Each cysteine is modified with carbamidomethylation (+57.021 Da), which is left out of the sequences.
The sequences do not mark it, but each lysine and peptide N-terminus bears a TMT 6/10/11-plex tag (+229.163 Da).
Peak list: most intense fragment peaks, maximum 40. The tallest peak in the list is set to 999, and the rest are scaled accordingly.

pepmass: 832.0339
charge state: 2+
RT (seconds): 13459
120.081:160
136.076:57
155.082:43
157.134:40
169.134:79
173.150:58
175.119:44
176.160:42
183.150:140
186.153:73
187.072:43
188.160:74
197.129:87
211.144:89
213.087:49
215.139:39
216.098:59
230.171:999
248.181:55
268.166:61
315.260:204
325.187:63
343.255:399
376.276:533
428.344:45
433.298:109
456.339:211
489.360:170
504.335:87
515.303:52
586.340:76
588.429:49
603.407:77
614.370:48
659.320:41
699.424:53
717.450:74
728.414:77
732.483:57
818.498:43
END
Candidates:
1. LLFNTIGSVIK: 99%
Modifications: only the fixed ones
Molecular formula: C73[13C]8H137N15[15N]2O19
Intensity explained: 67%
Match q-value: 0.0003
Protein: Geranylgeranyl diphosphate reductase, chloroplastic (EMIHUDRAFT_432259, R1C779)
Residues: 424-434
Stretches of unproven order: G7-S8
Fragment annotation: 120.081 imm. F, 197.129 int TI-H2O, 215.139 int TI, 216.098 int NT, 230.171 cleaved tag, 315.260 a1, 343.255 b1, 376.276 y1, 428.344 a2, 456.339 b2, 489.360 y2, 588.429 y3, 603.407 b3, 717.450 b4, 732.483 y5, 818.498 b5

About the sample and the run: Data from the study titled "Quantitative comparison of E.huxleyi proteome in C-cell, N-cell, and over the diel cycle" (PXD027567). The material is from Emiliania huxleyi. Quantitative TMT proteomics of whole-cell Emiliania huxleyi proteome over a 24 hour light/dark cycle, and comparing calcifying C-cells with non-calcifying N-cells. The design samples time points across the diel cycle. Proteolytic enzyme: trypsin. MS2 spectra: HCD, acquired on Q Exactive HF.